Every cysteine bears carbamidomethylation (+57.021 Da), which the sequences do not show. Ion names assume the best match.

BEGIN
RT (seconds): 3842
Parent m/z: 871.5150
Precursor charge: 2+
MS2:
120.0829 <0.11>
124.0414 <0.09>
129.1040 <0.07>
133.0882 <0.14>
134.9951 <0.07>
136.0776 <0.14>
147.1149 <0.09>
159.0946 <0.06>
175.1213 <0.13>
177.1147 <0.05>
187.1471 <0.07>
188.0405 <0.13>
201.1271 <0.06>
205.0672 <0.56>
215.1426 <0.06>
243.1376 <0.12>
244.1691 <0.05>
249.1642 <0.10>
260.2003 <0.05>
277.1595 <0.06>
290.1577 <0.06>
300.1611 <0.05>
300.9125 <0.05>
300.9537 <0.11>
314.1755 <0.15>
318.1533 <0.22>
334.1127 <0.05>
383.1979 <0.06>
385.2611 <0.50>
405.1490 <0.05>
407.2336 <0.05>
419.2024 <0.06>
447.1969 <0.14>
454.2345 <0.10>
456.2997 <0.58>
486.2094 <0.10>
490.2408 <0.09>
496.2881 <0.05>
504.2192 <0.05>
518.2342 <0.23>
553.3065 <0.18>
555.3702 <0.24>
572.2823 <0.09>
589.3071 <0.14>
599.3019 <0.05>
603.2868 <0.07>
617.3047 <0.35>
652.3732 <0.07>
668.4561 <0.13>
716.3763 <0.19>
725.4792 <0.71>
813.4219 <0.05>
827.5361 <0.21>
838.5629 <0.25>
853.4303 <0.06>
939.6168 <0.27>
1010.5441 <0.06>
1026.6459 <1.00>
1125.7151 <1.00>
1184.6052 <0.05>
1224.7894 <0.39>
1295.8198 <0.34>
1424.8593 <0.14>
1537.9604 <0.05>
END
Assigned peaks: [(175.1213, "y1"), (187.1471, "TL-28 internal"), (205.0672, "b2"), (215.1426, "TL internal"), (243.1376, "IE internal"), (290.1577, "a3"), (300.1611, "EAV internal"), (314.1755, "IEA internal"), (318.1533, "b3"), (383.1979, "b4-64"), (385.2611, "y3"), (419.2024, "a4"), (447.1969, "b4"), (454.2345, "b5-64"), (456.2997, "y4"), (490.2408, "a5"), (518.2342, "b5"), (553.3065, "b6-64"), (555.3702, "y5"), (589.3071, "a6"), (617.3047, "b6"), (652.3732, "b7-64"), (668.4561, "y6"), (716.3763, "b7"), (725.4792, "y7"), (838.5629, "y8"), (939.6168, "y9"), (1026.6459, "y10"), (1125.7151, "y11"), (1224.7894, "y12"), (1295.8198, "y13"), (1424.8593, "y14"), (1537.9604, "y15")]
Proposed peptide: GM(+15.99)IEAVVSTLGLVAPLR, firm
Formula: C77H136N20O23S
Theoretical neutral mass: 1740.9808 Da
Error: +19.9 ppm
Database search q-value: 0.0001
Protein match: Phenylalanine--tRNA ligase beta subunit (pheT, A0A1D2L887)
Observed mass: 1741.015 Da
Residues whose order the peaks leave open: G1-M2, P15-L16

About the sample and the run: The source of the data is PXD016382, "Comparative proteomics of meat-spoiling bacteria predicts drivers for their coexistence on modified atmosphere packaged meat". The proteins were cleaved with trypsin. Which instrument and fragmentation? Q Exactive HF-X and HCD.